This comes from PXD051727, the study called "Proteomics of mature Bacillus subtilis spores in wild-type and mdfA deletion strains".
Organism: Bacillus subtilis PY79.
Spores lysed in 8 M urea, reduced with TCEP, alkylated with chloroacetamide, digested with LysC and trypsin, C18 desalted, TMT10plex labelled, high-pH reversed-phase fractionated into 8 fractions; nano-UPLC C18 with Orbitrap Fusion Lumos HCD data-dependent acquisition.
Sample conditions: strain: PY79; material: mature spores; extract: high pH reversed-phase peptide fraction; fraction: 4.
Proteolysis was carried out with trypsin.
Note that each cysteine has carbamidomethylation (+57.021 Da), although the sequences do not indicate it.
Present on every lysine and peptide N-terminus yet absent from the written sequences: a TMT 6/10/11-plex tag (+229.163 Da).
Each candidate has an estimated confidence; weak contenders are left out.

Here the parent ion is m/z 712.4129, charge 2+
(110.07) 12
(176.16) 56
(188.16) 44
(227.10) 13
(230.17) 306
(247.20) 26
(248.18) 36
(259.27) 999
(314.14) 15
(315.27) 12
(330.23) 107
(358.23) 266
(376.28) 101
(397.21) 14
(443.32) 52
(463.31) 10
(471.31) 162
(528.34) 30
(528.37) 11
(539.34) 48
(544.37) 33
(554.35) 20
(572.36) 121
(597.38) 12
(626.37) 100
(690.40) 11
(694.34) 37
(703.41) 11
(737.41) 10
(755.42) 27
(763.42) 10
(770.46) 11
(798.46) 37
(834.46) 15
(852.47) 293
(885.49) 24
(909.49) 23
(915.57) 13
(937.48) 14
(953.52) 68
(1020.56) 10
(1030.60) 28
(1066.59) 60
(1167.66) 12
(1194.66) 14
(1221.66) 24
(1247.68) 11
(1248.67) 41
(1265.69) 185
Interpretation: QLTPESYK (confident, 99%)
Chemical formula: C59[13C]8H108N12[15N]2O19
Intensity explained: 51%
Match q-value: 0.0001
Protein: Glutamate-1-semialdehyde 2,1-aminomutase (hemL, P30949)
Residues: 317-324
Measured neutral mass: 1422.811 Da
Stretches of unproven order: none
Peak annotations:
| m/z | ion |
|---|---|
| 227.10 | PE internal |
| 230.17 | whole tag |
| 314.14 | PES internal |
| 330.23 | a(1) |
| 358.23 | b(1) |
| 376.28 | y(1) |
| 443.32 | a(2) |
| 471.31 | b(2) |
| 539.34 | y(2) |
| 544.37 | a(3) |
| 554.35 | b(3)-H2O |
| 572.36 | b(3) |
| 626.37 | y(3) |
| 703.41 | p-H2O++ |
| 737.41 | y(4)-H2O |
| 755.42 | y(4) |
| 770.46 | a(5) |
| 798.46 | b(5) |
| 834.46 | y(5)-H2O |
| 852.47 | y(5) |
| 885.49 | b(6) |
| 953.52 | y(6) |